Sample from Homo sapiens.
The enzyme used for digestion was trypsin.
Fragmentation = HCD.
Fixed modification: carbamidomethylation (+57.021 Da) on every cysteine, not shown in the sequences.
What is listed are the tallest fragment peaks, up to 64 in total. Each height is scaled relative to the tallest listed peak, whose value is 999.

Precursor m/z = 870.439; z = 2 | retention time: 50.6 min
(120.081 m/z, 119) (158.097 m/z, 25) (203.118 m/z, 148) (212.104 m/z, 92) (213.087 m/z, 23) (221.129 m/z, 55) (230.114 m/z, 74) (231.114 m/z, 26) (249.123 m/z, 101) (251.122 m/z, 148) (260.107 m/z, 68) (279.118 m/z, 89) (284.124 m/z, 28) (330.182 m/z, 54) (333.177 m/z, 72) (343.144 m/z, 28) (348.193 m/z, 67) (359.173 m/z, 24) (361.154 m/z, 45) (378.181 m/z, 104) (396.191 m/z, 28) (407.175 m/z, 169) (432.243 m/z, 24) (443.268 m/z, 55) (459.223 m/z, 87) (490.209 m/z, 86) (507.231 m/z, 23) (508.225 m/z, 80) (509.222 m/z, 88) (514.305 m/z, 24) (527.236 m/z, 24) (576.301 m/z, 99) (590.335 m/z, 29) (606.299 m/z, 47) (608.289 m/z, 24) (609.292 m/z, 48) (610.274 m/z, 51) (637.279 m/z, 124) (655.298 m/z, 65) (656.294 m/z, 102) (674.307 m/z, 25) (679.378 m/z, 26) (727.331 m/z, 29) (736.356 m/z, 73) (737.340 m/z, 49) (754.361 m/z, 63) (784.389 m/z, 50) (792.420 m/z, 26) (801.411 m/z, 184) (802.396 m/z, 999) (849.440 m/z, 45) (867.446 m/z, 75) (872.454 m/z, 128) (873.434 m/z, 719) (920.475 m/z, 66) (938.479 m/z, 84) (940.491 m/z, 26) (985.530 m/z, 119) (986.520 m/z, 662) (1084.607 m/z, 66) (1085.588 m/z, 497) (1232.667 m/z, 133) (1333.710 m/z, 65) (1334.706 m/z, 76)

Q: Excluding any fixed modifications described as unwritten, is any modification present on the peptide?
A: Yes (deamidation on N15).

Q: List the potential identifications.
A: FMQTFVLAPEGSVAN[+0.9840]K (99%)

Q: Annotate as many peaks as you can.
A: y3 (333.177) | y4 (432.243) | y6 (576.301) | y8 (802.396) | y9 (873.434) | y10 (986.520) | y11 (1085.588) | y12 (1232.667) | y13 (1333.710) | b2 (279.118) | b3 (407.175) | b4 (508.225) | b5 (655.298) | b6 (754.361) | b7 (867.446) | b8 (938.479) | y8-H2O (784.389) | b4-H2O (490.209) | b5-H2O (637.279) | b6-H2O (736.356) | b6-NH3 (737.340) | b7-H2O (849.440) | b8-H2O (920.475) | a2 (251.122) | internal QT-H2O (212.104) | internal TF-CO (221.129) | internal QT (230.114) | internal TF-H2O (231.114) | internal TF (249.123) | internal MQ (260.107) | internal PEG (284.124) | internal TFV-H2O (330.182) | internal MQT-H2O (343.144) | internal TFV (348.193) | internal MQT (361.154) | imm F (120.081) | y13 13C (1334.706)

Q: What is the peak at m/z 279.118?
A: m/z 279.118 is b2: the first 2 residues (FM), charge 1+.

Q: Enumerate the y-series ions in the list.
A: y3, y4, y6, y8, y9, y10, y11, y12 and y13.

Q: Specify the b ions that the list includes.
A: b2, b3, b4, b5, b6, b7 and b8.